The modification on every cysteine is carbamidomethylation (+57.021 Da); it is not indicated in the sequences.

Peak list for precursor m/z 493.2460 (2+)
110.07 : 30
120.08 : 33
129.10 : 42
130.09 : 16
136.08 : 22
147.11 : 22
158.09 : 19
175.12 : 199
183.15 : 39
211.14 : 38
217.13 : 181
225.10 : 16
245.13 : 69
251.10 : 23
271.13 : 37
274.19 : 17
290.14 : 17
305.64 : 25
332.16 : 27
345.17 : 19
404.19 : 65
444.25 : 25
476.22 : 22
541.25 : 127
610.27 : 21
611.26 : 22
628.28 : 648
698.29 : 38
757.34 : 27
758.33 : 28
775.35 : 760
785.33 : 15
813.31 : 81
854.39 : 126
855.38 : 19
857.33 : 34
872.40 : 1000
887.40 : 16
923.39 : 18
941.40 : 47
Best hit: IPFSHNDR - 99%
PTMs: none
Calculated mass: 984.4777 Da
Mass error: -0.3 ppm
Source protein: arginine kinase (g.35283, A0A1B6EIN3)
Residues: 323-330
Precursor neutral mass: 984.477 Da
Stretches of unproven order: none
Annotated peaks: 175.12 = y1, 290.14 = y2, 404.19 = y3, 541.25 = y4, 271.13 = y4(2+), 628.28 = y5, 775.35 = y6, 872.40 = y7, 211.14 = b2, 158.09 = y1-NH3, 610.27 = y5-H2O, 611.26 = y5-NH3, 305.64 = y5-H2O(2+), 757.34 = y6-H2O, 854.39 = y7-H2O, 855.38 = y7-NH3, 183.15 = a2, 217.13 = internal PF-CO, 225.10 = internal SH, 245.13 = internal PF, 332.16 = internal PFS, 698.29 = internal PFSHND, 110.07 = immonium H, 120.08 = immonium F

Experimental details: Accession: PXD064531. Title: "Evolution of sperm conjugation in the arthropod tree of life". Recorded for this sample: organism: Cuerna striata; material: spermatostyles (pooled from several males); extract: SDS-PAGE gel slice, in-gel tryptic digest; fraction: gel slice 2. The digesting enzyme was trypsin. Recorded on Orbitrap Fusion Lumos.